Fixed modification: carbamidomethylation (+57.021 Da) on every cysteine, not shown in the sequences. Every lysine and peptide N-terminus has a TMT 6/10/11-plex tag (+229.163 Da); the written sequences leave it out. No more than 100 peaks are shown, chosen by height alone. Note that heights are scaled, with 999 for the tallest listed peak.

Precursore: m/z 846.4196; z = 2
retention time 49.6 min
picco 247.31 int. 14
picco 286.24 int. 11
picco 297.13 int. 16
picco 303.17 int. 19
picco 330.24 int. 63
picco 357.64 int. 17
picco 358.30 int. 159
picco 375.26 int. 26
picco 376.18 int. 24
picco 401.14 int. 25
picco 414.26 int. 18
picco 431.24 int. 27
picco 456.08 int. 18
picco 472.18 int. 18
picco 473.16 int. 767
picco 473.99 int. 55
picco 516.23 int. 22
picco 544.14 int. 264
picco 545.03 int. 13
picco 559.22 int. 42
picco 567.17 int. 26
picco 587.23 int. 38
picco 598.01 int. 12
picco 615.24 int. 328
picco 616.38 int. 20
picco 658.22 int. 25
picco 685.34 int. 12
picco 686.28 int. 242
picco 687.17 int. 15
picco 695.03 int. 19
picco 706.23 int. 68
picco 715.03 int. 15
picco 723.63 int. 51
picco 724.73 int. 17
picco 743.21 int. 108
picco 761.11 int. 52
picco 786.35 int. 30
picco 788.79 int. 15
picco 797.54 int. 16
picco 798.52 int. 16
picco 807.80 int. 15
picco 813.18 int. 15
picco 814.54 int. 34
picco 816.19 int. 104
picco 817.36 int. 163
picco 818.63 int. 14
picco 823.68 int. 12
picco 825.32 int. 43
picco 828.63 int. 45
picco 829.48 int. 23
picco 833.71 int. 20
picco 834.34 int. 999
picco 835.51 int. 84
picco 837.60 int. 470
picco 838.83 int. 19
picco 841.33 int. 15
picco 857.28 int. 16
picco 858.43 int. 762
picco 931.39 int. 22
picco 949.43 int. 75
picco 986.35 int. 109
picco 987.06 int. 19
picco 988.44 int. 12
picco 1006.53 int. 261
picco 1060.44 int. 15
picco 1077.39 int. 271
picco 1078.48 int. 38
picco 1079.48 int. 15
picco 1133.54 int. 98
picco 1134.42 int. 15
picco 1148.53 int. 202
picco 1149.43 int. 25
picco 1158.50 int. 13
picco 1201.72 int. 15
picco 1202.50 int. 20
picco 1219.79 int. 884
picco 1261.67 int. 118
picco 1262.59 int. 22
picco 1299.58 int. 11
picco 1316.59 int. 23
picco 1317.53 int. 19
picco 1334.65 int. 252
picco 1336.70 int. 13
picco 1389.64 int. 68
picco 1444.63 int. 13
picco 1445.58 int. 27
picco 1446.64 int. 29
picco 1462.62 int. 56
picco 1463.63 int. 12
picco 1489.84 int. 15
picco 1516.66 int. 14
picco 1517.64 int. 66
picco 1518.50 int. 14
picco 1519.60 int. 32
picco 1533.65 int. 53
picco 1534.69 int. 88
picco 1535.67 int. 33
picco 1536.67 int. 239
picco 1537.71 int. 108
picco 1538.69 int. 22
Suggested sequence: QDAAAGDQFQQGAR
Probability: 0.99
Mods: only the fixed ones
Chemical formula: C67[13C]4H111N22[15N]O25
Calculated mass: 1690.8226 Da
Mass error: +1.2 ppm
Explained intensity: 81%
Bond coverage: 13 of 13
From protein: Actin-binding protein F (PAPYR_115, A0ABQ8UXR4)
Position in protein: 1150-1163
Order not shown by the fragments: none
Fragment matches:
330.24: a1+
358.30: b1+
431.24: y4+
473.16: b2+
473.99: b2+ M+1
516.23: a3+
544.14: b3+
545.03: b3+ M+1
559.22: y5+
587.23: a4+
615.24: b4+
616.38: b4+ M+1
658.22: a5+
686.28: b5+
687.17: b5+ M+1
706.23: y6+
743.21: b6+
817.36: y7-NH3+
834.34: y7+
835.51: y7+ M+1
837.60: p-H2O++
858.43: b7+
931.39: y8-H2O+
949.43: y8+
986.35: b8+
1006.53: y9+
1077.39: y10+
1078.48: y10+ M+1
1133.54: b9+
1134.42: b9+ M+1
1148.53: y11+
1149.43: y11+ M+1
1219.79: y12+
1261.67: b10+
1262.59: b10+ M+1
1316.59: y13-H2O+
1334.65: y13+
1389.64: b11+
1446.64: b12+
1517.64: b13+
1518.50: b13+ M+1

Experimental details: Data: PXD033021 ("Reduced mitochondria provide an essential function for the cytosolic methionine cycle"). This sample is of Paratrimastix pyriformis origin. Conditions of this sample: material: cells; tmt channels: differential centrifugation subcellular fractions (LOPIT). enzyme=trypsin. Instrument and fragmentation method: Orbitrap Fusion, CID. Fragment tolerance: 0.5 m/z.